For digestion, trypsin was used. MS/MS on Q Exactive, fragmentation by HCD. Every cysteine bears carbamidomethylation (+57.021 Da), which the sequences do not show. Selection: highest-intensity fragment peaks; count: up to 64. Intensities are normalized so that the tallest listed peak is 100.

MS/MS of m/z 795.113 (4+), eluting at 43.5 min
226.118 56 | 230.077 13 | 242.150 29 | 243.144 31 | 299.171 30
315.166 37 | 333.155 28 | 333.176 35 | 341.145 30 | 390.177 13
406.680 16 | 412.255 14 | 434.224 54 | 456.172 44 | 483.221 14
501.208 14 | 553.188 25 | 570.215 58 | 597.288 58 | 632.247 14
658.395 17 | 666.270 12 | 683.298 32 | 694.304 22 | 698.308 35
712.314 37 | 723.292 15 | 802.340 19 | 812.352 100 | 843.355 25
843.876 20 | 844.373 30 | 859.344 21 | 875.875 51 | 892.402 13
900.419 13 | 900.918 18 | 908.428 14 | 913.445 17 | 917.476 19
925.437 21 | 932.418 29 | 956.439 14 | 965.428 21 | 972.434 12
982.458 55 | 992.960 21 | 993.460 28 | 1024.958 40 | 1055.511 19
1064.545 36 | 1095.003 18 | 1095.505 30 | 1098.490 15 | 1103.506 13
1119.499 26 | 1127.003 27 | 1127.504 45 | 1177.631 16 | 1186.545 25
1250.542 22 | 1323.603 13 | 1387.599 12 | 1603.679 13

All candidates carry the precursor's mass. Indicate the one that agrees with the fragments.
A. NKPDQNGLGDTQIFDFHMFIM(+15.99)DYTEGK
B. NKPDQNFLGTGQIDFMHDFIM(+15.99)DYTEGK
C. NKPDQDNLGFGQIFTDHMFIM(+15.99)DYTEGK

Best fit: C
Count the b and y ions that match: 13 for A, 9 for B and 25 for C.

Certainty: 0.85
Competing matches: NKPDQDNLGFGQIFTDHM(+15.99)FIMDYTEGK (confidence 0.15)
Fragment matches for the first candidate: 226.118 b2-17; 230.077 int DN; 242.150 int QI; 243.144 b2; 299.171 int GQI; 315.166 y3-18; 333.155 int FGQ; 333.176 y3; 341.145 b6-17(2+); 390.177 int GFGQ; 406.680 b7(2+); 434.224 y4; 456.172 int PDQD; 483.221 b9-17(2+); 501.208 int FTDH; 570.215 int PDQDN; 597.288 y5; 683.298 int PDQDNL; 694.304 y11(2+); 698.308 b6; 712.314 y6; 802.340 y13(2+); 812.352 b7; 843.876 y14-64(2+); 844.373 y14-64(2+) M+1; 859.344 y7; 875.875 y14(2+); 900.419 y15-64(2+); 900.918 y15-64(2+) M+1; 925.437 b8; 932.418 y15(2+); 965.428 b9-17; 972.434 y8; 982.458 b9; 992.960 y17-64(2+); 993.460 y17-64(2+) M+1; 1024.958 y17(2+); 1055.511 y9-64; 1095.003 y19-64(2+); 1095.505 y19-64(2+) M+1; 1098.490 y18(2+); 1103.506 b19(2+); 1119.499 y9; 1127.003 y19(2+); 1127.504 y19(2+) M+1; 1186.545 b11; 1250.542 y10; 1323.603 y11-64; 1387.599 y11; 1603.679 y13